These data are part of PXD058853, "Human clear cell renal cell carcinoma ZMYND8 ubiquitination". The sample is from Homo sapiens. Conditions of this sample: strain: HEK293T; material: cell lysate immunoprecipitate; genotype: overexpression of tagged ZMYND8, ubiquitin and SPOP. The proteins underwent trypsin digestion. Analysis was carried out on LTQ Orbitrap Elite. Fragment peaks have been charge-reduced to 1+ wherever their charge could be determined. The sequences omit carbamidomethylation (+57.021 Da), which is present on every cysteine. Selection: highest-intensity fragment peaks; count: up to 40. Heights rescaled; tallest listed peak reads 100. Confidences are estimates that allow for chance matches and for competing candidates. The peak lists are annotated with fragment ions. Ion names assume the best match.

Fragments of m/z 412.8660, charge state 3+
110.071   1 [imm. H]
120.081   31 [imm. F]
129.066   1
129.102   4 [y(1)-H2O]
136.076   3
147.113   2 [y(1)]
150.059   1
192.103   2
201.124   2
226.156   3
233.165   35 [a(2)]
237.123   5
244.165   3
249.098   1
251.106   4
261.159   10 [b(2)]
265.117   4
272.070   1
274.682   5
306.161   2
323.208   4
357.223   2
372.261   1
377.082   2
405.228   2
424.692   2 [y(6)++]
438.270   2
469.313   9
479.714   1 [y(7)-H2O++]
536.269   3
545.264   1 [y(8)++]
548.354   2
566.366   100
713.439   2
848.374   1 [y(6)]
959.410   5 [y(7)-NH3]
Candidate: FIQHECFQK
Est. probability: 0.70
Other candidates: something else (prob. 0.30)
Precursor neutral mass: 1235.576 Da